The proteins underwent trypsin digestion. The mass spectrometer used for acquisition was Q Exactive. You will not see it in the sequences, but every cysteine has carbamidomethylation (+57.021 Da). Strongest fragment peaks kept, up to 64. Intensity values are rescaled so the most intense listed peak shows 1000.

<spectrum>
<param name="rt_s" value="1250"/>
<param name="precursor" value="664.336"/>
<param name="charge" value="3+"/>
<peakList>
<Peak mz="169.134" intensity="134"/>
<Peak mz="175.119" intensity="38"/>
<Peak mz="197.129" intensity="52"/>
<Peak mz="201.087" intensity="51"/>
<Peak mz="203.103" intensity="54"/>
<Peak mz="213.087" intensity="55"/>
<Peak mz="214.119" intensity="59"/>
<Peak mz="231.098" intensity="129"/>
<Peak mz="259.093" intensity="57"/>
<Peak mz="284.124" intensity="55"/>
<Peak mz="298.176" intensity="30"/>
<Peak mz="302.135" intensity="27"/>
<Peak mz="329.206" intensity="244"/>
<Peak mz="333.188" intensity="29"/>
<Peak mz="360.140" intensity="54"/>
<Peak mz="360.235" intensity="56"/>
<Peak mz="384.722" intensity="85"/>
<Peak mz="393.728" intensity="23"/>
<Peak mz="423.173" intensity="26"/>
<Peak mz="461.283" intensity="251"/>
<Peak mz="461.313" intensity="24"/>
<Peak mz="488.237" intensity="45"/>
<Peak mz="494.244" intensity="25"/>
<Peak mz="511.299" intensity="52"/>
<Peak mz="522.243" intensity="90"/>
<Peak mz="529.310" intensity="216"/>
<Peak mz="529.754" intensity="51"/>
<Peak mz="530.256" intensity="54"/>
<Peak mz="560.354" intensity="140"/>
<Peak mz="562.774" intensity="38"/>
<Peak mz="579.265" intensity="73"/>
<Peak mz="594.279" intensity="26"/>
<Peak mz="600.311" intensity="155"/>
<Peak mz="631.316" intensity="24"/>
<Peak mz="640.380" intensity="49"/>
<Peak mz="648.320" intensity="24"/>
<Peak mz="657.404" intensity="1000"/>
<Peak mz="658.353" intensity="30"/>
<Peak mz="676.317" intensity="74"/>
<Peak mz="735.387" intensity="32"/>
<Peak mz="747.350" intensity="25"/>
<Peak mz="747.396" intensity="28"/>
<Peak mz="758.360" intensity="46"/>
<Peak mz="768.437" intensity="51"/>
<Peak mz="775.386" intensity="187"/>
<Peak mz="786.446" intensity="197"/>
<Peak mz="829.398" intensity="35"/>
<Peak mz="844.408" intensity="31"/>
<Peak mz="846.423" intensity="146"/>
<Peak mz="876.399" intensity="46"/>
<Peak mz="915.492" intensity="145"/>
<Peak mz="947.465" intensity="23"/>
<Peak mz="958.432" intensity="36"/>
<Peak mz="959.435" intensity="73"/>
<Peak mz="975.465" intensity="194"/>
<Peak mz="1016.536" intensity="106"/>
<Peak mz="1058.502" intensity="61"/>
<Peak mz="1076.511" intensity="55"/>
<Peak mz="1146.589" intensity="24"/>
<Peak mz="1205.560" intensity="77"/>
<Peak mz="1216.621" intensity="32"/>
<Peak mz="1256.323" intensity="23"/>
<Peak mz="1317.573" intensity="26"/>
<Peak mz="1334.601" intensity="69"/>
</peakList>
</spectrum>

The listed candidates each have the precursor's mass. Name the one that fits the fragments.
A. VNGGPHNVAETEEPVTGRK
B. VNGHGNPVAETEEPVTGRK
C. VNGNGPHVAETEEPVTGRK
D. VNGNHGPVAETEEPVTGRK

Selected: D, VNGNHGPVAETEEPVTGRK.

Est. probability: 99%
Assigned peaks: 360.24 [y3], 461.28 [y4], 560.35 [y5], 657.40 [y6], 329.21 [y6^2], 786.45 [y7], 393.73 [y7^2], 915.49 [y8], 1016.54 [y9], 1216.62 [y11], 658.35 [y12^2], 735.39 [y14^2], 631.32 [y18^3], 214.12 [b2], 522.24 [b5], 579.27 [b6], 676.32 [b7], 775.39 [b8], 846.42 [b9], 975.47 [b10], 488.24 [b10^2], 1076.51 [b11], 1205.56 [b12], 1334.60 [b13], 640.38 [y6-17], 768.44 [y7-18], 384.72 [y7-18^2], 758.36 [b8-17], 829.40 [b9-17], 958.43 [b10-17], 1058.50 [b11-18], 529.75 [b11-18^2], 594.28 [b12-18^2], 1317.57 [b13-17], 648.32 [a7], 747.40 [a8], 947.47 [a10], 169.13 [PV-28 internal], 197.13 [PV internal], 201.09 [AE internal], 203.10 [ET-28 internal], 213.09 [ET-18 internal], 231.10 [ET internal], 259.09 [EE internal], 284.12 [AET-18 internal], 298.18 [PVT internal], 302.14 [AET internal], 360.14 [ETE internal], 423.17 [NGNH internal], 511.30 [PVTGR internal], 530.26 [b11-18^2 13C]